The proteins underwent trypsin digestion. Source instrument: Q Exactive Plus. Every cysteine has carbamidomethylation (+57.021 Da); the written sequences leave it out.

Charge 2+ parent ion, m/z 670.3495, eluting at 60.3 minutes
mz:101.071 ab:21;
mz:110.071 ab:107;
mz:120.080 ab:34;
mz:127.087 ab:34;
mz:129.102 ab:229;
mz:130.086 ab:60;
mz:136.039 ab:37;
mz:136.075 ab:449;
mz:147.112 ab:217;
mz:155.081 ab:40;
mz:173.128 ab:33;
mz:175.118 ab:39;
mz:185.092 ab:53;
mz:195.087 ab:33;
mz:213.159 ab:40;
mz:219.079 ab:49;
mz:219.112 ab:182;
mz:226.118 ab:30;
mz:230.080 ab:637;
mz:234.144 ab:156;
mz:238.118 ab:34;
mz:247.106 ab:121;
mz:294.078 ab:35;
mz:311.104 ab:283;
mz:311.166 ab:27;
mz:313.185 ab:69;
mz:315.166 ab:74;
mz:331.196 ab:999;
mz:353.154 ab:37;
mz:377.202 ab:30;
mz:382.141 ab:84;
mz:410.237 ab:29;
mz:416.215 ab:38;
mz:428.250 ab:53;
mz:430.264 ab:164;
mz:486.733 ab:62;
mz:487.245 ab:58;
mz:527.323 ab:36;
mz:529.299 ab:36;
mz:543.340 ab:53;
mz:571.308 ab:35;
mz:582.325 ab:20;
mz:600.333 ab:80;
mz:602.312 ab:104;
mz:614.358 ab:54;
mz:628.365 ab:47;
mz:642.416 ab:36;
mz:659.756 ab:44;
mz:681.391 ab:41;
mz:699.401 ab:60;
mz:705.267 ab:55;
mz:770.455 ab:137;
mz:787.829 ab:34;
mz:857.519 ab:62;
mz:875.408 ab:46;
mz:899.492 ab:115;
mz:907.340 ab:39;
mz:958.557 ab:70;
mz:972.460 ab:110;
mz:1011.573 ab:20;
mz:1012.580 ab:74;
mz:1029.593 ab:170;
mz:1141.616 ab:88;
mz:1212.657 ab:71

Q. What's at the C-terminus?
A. Lysine (K)

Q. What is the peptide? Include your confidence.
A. YM(+15.99)ATSQVLVPSK
P(correct): 99%

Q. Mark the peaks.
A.
| m/z | ion |
|---|---|
| 101.07 | immonium Q |
| 129.10 | y(1)-H2O |
| 130.09 | y(1)-NH3 |
| 136.08 | immonium Y |
| 147.11 | y(1) |
| 185.09 | int PS |
| 213.16 | int VL |
| 219.08 | int M(+15.99)A |
| 234.14 | y(2) |
| 247.11 | b(2)-CH4SO |
| 311.10 | b(2) |
| 313.19 | y(3)-H2O |
| 315.17 | int SQV |
| 331.20 | y(3) |
| 382.14 | b(3) |
| 416.22 | int TSQV |
| 428.25 | int SQVL |
| 430.26 | y(4) |
| 642.42 | y(6) |
| 958.56 | y(9) |
| 1011.57 | y(10)-H2O |
| 1029.59 | y(10) |
Apparently also in the isolation window: KAELEGVAVTAPR (2+, m/z 670.88): y(1) 175.12, b(5) 571.31, y(6) 614.36, y(9) 899.49, y(10) 1012.58, y(11) 1141.62, y(12) 1212.66